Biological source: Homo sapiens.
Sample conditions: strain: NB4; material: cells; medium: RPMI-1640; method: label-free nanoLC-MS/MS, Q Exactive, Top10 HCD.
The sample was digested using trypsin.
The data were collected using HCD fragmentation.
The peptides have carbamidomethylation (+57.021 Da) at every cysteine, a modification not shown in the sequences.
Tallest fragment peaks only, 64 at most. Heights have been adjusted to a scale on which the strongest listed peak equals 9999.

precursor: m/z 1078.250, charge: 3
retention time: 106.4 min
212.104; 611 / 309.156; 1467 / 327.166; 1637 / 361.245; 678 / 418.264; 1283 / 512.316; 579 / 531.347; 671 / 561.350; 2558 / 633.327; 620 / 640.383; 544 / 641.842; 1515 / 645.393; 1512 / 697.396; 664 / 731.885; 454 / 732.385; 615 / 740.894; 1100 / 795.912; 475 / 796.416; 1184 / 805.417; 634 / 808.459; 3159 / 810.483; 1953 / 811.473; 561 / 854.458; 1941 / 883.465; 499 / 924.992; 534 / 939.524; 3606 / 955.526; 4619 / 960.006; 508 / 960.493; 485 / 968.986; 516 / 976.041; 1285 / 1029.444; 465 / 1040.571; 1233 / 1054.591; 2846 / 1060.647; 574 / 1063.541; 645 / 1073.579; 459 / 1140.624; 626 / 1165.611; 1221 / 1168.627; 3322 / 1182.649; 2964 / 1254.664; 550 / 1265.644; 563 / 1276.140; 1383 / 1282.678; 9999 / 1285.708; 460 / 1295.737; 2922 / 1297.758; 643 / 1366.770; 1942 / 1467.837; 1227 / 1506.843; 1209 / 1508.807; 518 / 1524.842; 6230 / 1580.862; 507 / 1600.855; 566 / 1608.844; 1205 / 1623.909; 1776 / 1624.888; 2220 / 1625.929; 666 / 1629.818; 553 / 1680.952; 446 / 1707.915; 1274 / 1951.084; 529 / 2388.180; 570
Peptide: RLLEQGLETQNPTQVGTALQVFYNLGTLK selected as M+1
Probability correct: 0.90
Not ruled out: none in contention
PTMs: none; Theoretical neutral mass: 3230.7299 Da; From protein: Conserved oligomeric Golgi complex subunit 5 (COG5, Q9UP83); Position in protein: 245-273; Protein's organism: Homo sapiens; Observed mass: 3231.728 Da (M+1 peak)
Peaks accounted for:
- 361.245: y3
- 418.264: y4
- 531.347: y5
- 645.393: y6
- 808.459: y7
- 955.526: y8
- 1054.591: y9
- 1182.649: y10
- 1295.737: y11
- 1366.770: y12
- 1467.837: y13
- 1524.842: y14
- 1623.909: y15
- 512.316: b4
- 640.383: b5
- 697.396: b6
- 810.483: b7
- 939.524: b8
- 1040.571: b9
- 1168.627: b10
- 1282.678: b11
- 641.842: b11(2+)
- 740.894: b13(2+)
- 1608.844: b14
- 1707.915: b15
- 854.458: b15(2+)
- 1165.611: y10-NH3
- 1506.843: y14-H2O
- 1265.644: b11-NH3
- 633.327: b11-NH3(2+)
- 731.885: b13-H2O(2+)
- 732.385: b13-NH3(2+)
- 795.912: b14-H2O(2+)
- 796.416: b14-NH3(2+)
- 960.006: b18-H2O(2+)
- 960.493: b18-NH3(2+)
- 212.104: internal-NP
- 309.156: internal-PTQ-H2O
- 327.166: internal-PTQ